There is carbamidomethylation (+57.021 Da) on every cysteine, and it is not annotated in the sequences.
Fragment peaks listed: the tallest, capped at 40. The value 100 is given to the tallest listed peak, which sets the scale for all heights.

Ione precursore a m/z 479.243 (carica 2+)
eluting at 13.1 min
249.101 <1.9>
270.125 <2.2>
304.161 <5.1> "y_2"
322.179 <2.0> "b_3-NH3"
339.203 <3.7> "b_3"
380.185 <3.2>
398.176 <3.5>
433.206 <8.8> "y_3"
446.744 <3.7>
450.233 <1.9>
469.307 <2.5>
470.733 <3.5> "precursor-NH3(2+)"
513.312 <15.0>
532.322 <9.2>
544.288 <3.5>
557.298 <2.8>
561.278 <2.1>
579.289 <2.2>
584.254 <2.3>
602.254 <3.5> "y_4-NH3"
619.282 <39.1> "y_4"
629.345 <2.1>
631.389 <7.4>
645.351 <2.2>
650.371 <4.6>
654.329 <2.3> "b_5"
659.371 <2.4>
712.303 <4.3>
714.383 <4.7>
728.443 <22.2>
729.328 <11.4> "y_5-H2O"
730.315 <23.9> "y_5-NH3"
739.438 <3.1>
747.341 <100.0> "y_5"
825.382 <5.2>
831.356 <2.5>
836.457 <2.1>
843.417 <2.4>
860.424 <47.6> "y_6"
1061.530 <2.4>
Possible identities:
1. PIQWEER (very strong, 99%)
Mods: none
Chemical formula: C43H64N12O13
Backbone bonds with an ion: 5 of 6
Species: Mus musculus
Order taken from the database: E6-R7

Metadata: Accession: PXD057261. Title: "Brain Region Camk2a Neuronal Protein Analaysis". The analysed material came from Mus musculus. The sample: extract: BONCAT-labelled protein enrichment (DBCO beads). The peptides result from digestion with trypsin. Data were collected on timsTOF Pro.